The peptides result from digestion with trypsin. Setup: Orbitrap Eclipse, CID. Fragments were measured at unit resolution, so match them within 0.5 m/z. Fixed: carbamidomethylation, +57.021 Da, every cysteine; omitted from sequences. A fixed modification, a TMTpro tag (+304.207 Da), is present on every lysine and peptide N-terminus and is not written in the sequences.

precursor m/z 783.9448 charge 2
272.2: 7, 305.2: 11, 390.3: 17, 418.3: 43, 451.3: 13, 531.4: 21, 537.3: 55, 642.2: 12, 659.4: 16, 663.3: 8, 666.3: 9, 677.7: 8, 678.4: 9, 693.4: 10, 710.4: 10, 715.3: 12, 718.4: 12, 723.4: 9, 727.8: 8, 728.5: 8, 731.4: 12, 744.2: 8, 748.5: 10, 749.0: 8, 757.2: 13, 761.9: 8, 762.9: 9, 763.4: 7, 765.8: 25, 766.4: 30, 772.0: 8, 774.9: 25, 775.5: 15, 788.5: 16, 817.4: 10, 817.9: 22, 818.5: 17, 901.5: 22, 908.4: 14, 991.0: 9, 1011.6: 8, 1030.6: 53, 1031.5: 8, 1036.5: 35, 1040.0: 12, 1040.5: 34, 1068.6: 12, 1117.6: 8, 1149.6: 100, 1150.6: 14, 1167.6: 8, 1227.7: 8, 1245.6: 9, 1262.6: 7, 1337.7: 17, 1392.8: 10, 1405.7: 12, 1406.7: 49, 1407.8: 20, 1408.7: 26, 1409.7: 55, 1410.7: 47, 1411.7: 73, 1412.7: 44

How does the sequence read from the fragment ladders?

The 2+ precursor at m/z 783.9448 corresponds to a neutral mass of 1565.875 Da.

y-ion series, C-terminus onward, starting at 19.018 (water plus a proton):
y? 537.3: +518.3 = a gap, left open
y? 666.3: +129.0 = E
y? 908.4: +242.1 = a gap (could be E + L/I, or N + Q, in either order)
y? 1036.5: +128.1 = Q
y? 1149.6: +113.1 = L/I
From the final y ion to the full peptide (MH+): 417.3 = L/I with the terminal +304.21

b ions: N-terminus first, starting mass one proton (1.007):
b1 418.3: +417.3 = L/I with the terminal +304.21
b2 531.4: +113.1 = L/I
b3 659.4: +128.0 = Q
b4 788.5: +129.1 = E
b5 901.5: +113.0 = L/I
b6 1030.6: +129.1 = E
b7 1117.6: +87.0 = S
b8 1245.6: +128.0 = Q
b9 1392.8: +147.2 = F
End of the b ladder to MH+ - H2O: 156.1 = R

The spectrum is assigned to IIQELESQFR, calculated mass 1565.874 Da. The steps do not tell L from I, so the letters chosen there are not shown by the ladders.

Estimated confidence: 0.99
Labelled peaks:
ion	m/z
y(4)	537.3
y(5) +E	666.3
y(7) +EL	908.4
y(8) +Q	1036.5
y(9) +I	1149.6
b(1) +I	418.3
b(2) +I	531.4
b(3) +Q	659.4
b(4) +E	788.5
b(5) +L	901.5
b(6) +E	1030.6
b(7) +S	1117.6
b(8) +Q	1245.6
b(9) +F	1392.8
y(2)-NH3	305.2
b(8)-H2O	1227.7
a(1)	390.3
parent-H2O^2+	774.9
b(6) 13C	1031.5
y(9) 13C	1150.6